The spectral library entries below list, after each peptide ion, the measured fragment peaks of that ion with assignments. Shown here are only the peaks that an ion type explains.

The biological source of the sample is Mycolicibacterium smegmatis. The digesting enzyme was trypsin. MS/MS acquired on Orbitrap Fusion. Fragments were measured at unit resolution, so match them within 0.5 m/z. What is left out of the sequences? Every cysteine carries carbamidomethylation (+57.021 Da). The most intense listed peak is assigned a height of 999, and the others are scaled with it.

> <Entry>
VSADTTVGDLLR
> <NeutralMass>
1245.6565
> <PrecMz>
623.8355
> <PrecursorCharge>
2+
peak_mz, abundance, annotation
159.1, 858, a2
169.1, 363, b2-H2O
175.2, 775, y1
187.1, 999, b2
240.1, 229, b3-H2O
373.4, 195, b4
401.3, 496, y3
474.3, 205, b5
573.3, 635, y5
672.4, 633, y6
773.5, 639, y7
774.5, 389, y7 M+1
874.5, 519, y8
989.6, 450, y9
1060.6, 542, y10
1147.7, 368, y11
Posterior probability: 0.99

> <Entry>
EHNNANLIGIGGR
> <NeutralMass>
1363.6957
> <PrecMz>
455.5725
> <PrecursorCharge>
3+
peak_mz, abundance, annotation
158.1, 124, y1-NH3
175.1, 113, y1
215.1, 87, y2-NH3
249.1, 53, b2-H2O
267.2, 90, b2
272.2, 102, y3-NH3
289.2, 168, y3
363.1, 50, b3-H2O
381.1, 61, b3
397.4, 41, b7^2
402.3, 85, y4
442.2, 67, y5-NH3
459.3, 999, y5
460.3, 251, y5 M+1
477.3, 57, b4-H2O
495.2, 112, b4
548.2, 72, b5-H2O
566.2, 105, b5
572.4, 199, y6
573.4, 84, y6 M+1
662.3, 74, b6-H2O
680.3, 201, b6
681.3, 53, b6 M+1
775.3, 53, b7-H2O
793.3, 80, b7
Posterior probability: 0.99

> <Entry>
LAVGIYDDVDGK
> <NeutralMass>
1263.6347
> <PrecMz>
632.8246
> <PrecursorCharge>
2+
peak_mz, abundance, annotation
129.1, 233, y1-H2O
136.0, 185, Imm-Y
157.1, 536, a2
185.1, 999, b2
204.2, 232, y2
256.1, 100, a3
284.3, 133, b3
319.1, 366, y3
341.2, 127, b4
533.3, 380, y5
648.3, 254, y6
811.3, 791, y7
812.4, 100, y7 M+1
981.5, 729, y9
982.4, 190, y9 M+1
1080.6, 232, y10
Posterior probability: 0.99